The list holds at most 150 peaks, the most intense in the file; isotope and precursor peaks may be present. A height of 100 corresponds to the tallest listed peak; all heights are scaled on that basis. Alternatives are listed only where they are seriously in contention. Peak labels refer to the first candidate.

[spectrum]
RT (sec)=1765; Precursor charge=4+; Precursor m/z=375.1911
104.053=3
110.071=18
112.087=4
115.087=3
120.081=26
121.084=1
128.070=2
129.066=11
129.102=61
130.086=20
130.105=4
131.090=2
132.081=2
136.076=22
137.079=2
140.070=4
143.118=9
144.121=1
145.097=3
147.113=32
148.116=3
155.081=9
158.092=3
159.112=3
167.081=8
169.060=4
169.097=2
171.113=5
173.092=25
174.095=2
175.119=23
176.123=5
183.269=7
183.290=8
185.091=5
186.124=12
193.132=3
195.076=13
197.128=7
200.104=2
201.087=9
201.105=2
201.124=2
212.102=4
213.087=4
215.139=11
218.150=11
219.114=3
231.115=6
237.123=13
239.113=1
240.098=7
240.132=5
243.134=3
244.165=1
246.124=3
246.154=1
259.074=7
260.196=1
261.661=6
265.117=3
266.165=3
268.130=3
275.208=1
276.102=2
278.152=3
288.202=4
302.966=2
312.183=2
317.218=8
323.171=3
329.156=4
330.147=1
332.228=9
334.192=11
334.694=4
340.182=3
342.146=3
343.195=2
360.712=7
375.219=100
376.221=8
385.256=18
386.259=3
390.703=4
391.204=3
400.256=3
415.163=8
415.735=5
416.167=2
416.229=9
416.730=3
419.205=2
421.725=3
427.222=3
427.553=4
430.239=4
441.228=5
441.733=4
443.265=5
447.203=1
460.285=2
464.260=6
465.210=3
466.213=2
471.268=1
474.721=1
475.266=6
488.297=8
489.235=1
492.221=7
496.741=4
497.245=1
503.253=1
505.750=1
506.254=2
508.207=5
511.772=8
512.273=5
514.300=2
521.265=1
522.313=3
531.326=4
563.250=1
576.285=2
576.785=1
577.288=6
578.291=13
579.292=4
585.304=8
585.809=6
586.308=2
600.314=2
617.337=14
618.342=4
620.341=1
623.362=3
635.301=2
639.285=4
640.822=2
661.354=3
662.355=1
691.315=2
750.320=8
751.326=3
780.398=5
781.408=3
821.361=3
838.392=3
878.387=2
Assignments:
147.113,y1 +K
275.208,y2 +K
332.228,y3 +G
460.285,y4 +Q
531.326,y5 +A
266.165,y5^2+
430.239,y8^2+ +RGD
511.772,y9^2+ +Y
585.304,y10^2+ +F
201.087,b2 +AE
639.285,b5 +QFY
129.102,y1-H2O
130.086,y1-NH3
443.265,y4-NH3
514.300,y5-NH3
421.725,y8-NH3^2+
503.253,y9-NH3^2+
640.822,y11-NH3^2+
173.092,a2
329.156,internal-RGD
492.221,internal-YRGD
112.087,imm(R-NH3)
120.081,imm(F)
136.076,imm(Y)
121.084,imm(F) iso1
130.105,y1-H2O iso1
131.090,y1-NH3 iso1
137.079,imm(Y) iso1
148.116,y1 iso1
174.095,a2 iso1
512.273,y9^2+ iso1
585.809,y10^2+ iso1
586.308,y10^2+ iso2
Rank 1: AEQFYRGDAQGKK, 99%
Modifications: none; Monoisotopic mass: 1496.7372 Da; Error: -1.3 ppm; Matched intensity: 31%; Bond coverage: 9 of 12; From protein: 2-oxoglutarate dehydrogenase-like, mitochondrial (OGDHL, Q9ULD0); Protein positions: 377-389; Species: Homo sapiens

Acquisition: This sample is of Homo sapiens origin. Sample details: material: high-grade serous ovarian tumour tissue; clinical group: high-grade serous ovarian cancer. The protein sample was treated with trypsin for digestion. The fragmentation method was HCD.